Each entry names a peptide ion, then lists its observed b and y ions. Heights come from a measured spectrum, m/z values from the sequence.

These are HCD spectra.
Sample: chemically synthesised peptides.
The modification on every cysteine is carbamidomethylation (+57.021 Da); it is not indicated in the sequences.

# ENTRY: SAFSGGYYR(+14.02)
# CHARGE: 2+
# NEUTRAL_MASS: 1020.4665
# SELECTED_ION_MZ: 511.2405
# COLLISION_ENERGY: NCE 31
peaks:
mz=159.076, h=19, annotation=b2 | mz=189.135, h=8, annotation=y1 | mz=306.145, h=9, annotation=b3 | mz=352.198, h=3, annotation=y2 | mz=393.177, h=2, annotation=b4 | mz=432.206, h=3, annotation=y7 2+ | mz=515.261, h=3, annotation=y3 | mz=572.283, h=13, annotation=y4
mz=629.304, h=65, annotation=y5 | mz=716.336, h=100, annotation=y6 | mz=863.405, h=39, annotation=y7 | mz=934.442, h=1, annotation=y8
$$$$

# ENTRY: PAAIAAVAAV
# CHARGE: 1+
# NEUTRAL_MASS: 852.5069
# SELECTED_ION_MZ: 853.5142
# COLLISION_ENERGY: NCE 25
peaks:
mz=169.097, h=2, annotation=b2 | mz=240.134, h=16, annotation=b3 | mz=260.160, h=1, annotation=y3 | mz=353.218, h=32, annotation=b4 | mz=424.255, h=37, annotation=b5 | mz=430.266, h=1, annotation=y5 | mz=495.293, h=100, annotation=b6 | mz=501.303, h=3, annotation=y6
mz=594.361, h=80, annotation=b7 | mz=614.387, h=1, annotation=y7 | mz=665.398, h=64, annotation=b8 | mz=736.435, h=36, annotation=b9
$$$$

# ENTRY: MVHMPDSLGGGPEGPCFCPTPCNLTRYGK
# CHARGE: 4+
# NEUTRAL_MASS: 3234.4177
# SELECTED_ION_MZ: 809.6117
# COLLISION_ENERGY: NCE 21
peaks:
mz=368.175, h=4, annotation=b3 | mz=399.667, h=3, annotation=b7 2+ | mz=456.209, h=4, annotation=b8 2+ | mz=484.720, h=6, annotation=b9 2+ | mz=499.216, h=13, annotation=b4 | mz=513.231, h=6, annotation=b10 2+ | mz=541.742, h=18, annotation=b11 2+ | mz=554.782, h=6, annotation=y9 2+
mz=590.268, h=3, annotation=b12 2+ | mz=624.285, h=26, annotation=y15 3+ | mz=643.292, h=20, annotation=y16 3+ | mz=653.832, h=9, annotation=y11 2+ | mz=654.789, h=15, annotation=b13 2+ | mz=683.300, h=30, annotation=b14 2+ | mz=711.295, h=3, annotation=b6 | mz=718.657, h=85, annotation=y18 3+
mz=733.848, h=10, annotation=y12 2+ | mz=737.664, h=33, annotation=y19 3+ | mz=756.671, h=11, annotation=y20 3+ | mz=775.678, h=24, annotation=y21 3+ | mz=798.327, h=17, annotation=b7 | mz=807.382, h=9, annotation=y13 2+ | mz=813.373, h=7, annotation=y22 3+ | mz=887.397, h=4, annotation=y14 2+
mz=911.411, h=22, annotation=b8 | mz=913.077, h=3, annotation=y25 3+ | mz=935.923, h=100, annotation=y15 2+ | mz=964.434, h=64, annotation=y16 2+ | mz=968.433, h=18, annotation=b9 | mz=1025.454, h=17, annotation=b10 | mz=1028.956, h=11, annotation=y17 2+ | mz=1030.445, h=6, annotation=b28 3+
mz=1077.482, h=42, annotation=y18 2+ | mz=1082.476, h=52, annotation=b11 | mz=1105.993, h=6, annotation=y19 2+ | mz=1108.557, h=7, annotation=y9 | mz=1134.503, h=13, annotation=y20 2+ | mz=1163.014, h=22, annotation=y21 2+ | mz=1308.571, h=10, annotation=b13 | mz=1365.593, h=6, annotation=b14
$$$$

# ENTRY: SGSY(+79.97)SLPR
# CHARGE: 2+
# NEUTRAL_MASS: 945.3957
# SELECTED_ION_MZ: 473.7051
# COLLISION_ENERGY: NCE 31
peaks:
mz=145.061, h=38, annotation=b2 | mz=175.119, h=18, annotation=y1 | mz=232.093, h=11, annotation=b3 | mz=272.172, h=100, annotation=y2 | mz=385.256, h=24, annotation=y3 | mz=401.678, h=63, annotation=y6 2+ | mz=430.189, h=33, annotation=y7 2+ | mz=472.288, h=94, annotation=y4
mz=475.122, h=6, annotation=b4 | mz=562.154, h=1, annotation=b5 | mz=715.317, h=74, annotation=y5 | mz=802.349, h=57, annotation=y6 | mz=859.371, h=16, annotation=y7
$$$$

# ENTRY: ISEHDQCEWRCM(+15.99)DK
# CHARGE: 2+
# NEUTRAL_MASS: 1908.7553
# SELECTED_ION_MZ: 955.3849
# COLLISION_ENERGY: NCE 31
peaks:
mz=262.140, h=8, annotation=y2 | mz=467.225, h=33, annotation=b4 | mz=569.206, h=17, annotation=y4 | mz=582.252, h=100, annotation=b5 | mz=710.310, h=17, annotation=b6 | mz=722.276, h=17, annotation=y10 2+ | mz=725.307, h=25, annotation=y5 | mz=751.301, h=8, annotation=b11 2+
mz=790.806, h=100, annotation=y11 2+ | mz=824.819, h=8, annotation=b12 2+ | mz=855.327, h=33, annotation=y12 2+ | mz=882.332, h=67, annotation=b13 2+ | mz=898.843, h=58, annotation=y13 2+ | mz=911.386, h=25, annotation=y6 | mz=999.384, h=17, annotation=b8 | mz=1040.429, h=17, annotation=y7
mz=1185.463, h=17, annotation=b9 | mz=1200.459, h=25, annotation=y8 | mz=1328.518, h=42, annotation=y9 | mz=1341.564, h=17, annotation=b10 | mz=1443.545, h=25, annotation=y10
$$$$

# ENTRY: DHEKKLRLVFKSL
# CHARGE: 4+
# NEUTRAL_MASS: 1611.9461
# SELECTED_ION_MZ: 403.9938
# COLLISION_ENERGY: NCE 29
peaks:
mz=110.071, h=16, annotation=immonium H | mz=132.102, h=60, annotation=y1 | mz=219.134, h=41, annotation=y2 | mz=253.093, h=100, annotation=b2 | mz=255.619, h=2, annotation=b4 2+ | mz=303.175, h=2, annotation=b7 3+ | mz=319.666, h=19, annotation=b5 2+ | mz=340.870, h=1, annotation=b8 3+
mz=347.229, h=8, annotation=y3 | mz=368.581, h=14, annotation=y9 3+ | mz=373.893, h=11, annotation=b9 3+ | mz=382.136, h=76, annotation=b3 | mz=411.280, h=66, annotation=y10 3+ | mz=422.915, h=5, annotation=b10 3+ | mz=431.779, h=12, annotation=y7 2+ | mz=454.294, h=11, annotation=y11 3+
mz=465.614, h=57, annotation=b11 3+ | mz=488.321, h=63, annotation=y8 2+ | mz=494.297, h=18, annotation=y4 | mz=494.624, h=86, annotation=b12 3+ | mz=499.980, h=24, annotation=y12 3+ | mz=510.231, h=7, annotation=b4 | mz=510.801, h=4, annotation=b8 2+ | mz=552.369, h=24, annotation=y9 2+
mz=560.335, h=24, annotation=b9 2+ | mz=593.366, h=2, annotation=y5 | mz=633.870, h=40, annotation=b10 2+ | mz=697.917, h=11, annotation=b11 2+
$$$$

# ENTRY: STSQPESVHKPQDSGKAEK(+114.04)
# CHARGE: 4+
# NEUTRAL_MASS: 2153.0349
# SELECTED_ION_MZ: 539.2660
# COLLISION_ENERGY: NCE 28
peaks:
mz=189.087, h=24, annotation=b2 | mz=261.156, h=2, annotation=y1 | mz=404.178, h=2, annotation=b4 | mz=508.930, h=2, annotation=y13 3+ | mz=537.265, h=5, annotation=y9 2+ | mz=565.276, h=8, annotation=b16 3+ | mz=584.295, h=100, annotation=y15 3+ | mz=601.312, h=2, annotation=y10 2+
mz=626.982, h=3, annotation=y16 3+ | mz=646.352, h=1, annotation=y5 | mz=655.992, h=48, annotation=y17 3+ | mz=669.842, h=7, annotation=y11 2+ | mz=689.675, h=5, annotation=y18 3+ | mz=719.376, h=2, annotation=y12 2+ | mz=733.384, h=2, annotation=y6 | mz=762.892, h=10, annotation=y13 2+
mz=827.413, h=2, annotation=y14 2+ | mz=848.411, h=3, annotation=y7 | mz=875.940, h=54, annotation=y15 2+ | mz=1073.522, h=3, annotation=y9
$$$$

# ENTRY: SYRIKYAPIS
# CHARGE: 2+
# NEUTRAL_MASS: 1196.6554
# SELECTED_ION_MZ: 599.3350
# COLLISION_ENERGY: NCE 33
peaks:
mz=106.050, h=5, annotation=y1 | mz=219.134, h=7, annotation=y2 | mz=251.103, h=2, annotation=b2 | mz=316.187, h=46, annotation=y3 | mz=387.224, h=7, annotation=y4 | mz=407.204, h=11, annotation=b3 | mz=441.745, h=17, annotation=b7 2+ | mz=490.272, h=66, annotation=b8 2+
mz=520.288, h=6, annotation=b4 | mz=546.814, h=40, annotation=b9 2+ | mz=555.819, h=4, annotation=y9 2+ | mz=648.383, h=17, annotation=b5 | mz=811.446, h=23, annotation=b6 | mz=882.483, h=100, annotation=b7
$$$$

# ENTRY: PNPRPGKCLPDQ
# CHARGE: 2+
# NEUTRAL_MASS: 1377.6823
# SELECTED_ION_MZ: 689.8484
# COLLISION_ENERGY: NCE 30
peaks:
mz=147.076, h=29, annotation=y1 | mz=212.103, h=31, annotation=b2 | mz=262.103, h=17, annotation=y2 | mz=359.156, h=100, annotation=y3 | mz=465.257, h=16, annotation=b4 | mz=472.240, h=12, annotation=y4 | mz=510.774, h=15, annotation=b9 2+ | mz=559.300, h=9, annotation=b10 2+
mz=584.301, h=34, annotation=y10 2+ | mz=616.814, h=67, annotation=b11 2+ | mz=641.322, h=10, annotation=y11 2+ | mz=747.426, h=8, annotation=b7 | mz=907.457, h=7, annotation=b8 | mz=914.440, h=14, annotation=y8 | mz=1020.541, h=61, annotation=b9 | mz=1167.594, h=25, annotation=y10
mz=1232.620, h=6, annotation=b11
$$$$

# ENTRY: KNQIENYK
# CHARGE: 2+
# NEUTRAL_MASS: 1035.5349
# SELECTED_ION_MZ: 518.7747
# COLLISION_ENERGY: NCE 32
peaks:
mz=147.113, h=88, annotation=y1 | mz=243.145, h=12, annotation=b2 | mz=310.176, h=32, annotation=y2 | mz=371.204, h=16, annotation=b3 | mz=424.219, h=28, annotation=y3 | mz=553.262, h=32, annotation=y4 | mz=666.346, h=40, annotation=y5 | mz=727.373, h=12, annotation=b6
mz=794.404, h=32, annotation=y6 | mz=890.437, h=12, annotation=b7 | mz=908.447, h=100, annotation=y7
$$$$

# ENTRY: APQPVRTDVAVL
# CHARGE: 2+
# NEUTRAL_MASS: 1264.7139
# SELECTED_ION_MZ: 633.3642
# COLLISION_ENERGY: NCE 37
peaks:
mz=132.102, h=16, annotation=y1 | mz=169.097, h=19, annotation=b2 | mz=231.170, h=24, annotation=y2 | mz=297.156, h=8, annotation=b3 | mz=433.230, h=18, annotation=b8 2+ | mz=482.764, h=20, annotation=b9 2+ | mz=518.283, h=6, annotation=b10 2+ | mz=649.378, h=3, annotation=b6
mz=773.452, h=5, annotation=y7 | mz=865.453, h=46, annotation=b8 | mz=872.520, h=2, annotation=y8 | mz=964.521, h=43, annotation=b9 | mz=969.573, h=100, annotation=y9 | mz=1035.558, h=71, annotation=b10 | mz=1097.631, h=14, annotation=y10 | mz=1134.627, h=7, annotation=b11
$$$$

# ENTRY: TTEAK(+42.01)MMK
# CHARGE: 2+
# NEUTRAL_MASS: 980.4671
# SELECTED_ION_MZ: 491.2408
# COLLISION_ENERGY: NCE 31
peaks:
mz=147.113, h=18, annotation=y1 | mz=203.103, h=40, annotation=b2 | mz=278.153, h=17, annotation=y2 | mz=332.145, h=2, annotation=b3 | mz=409.194, h=28, annotation=y3 | mz=440.717, h=4, annotation=y7 2+ | mz=579.299, h=21, annotation=y4 | mz=650.336, h=60, annotation=y5
mz=779.379, h=100, annotation=y6 | mz=880.427, h=20, annotation=y7
$$$$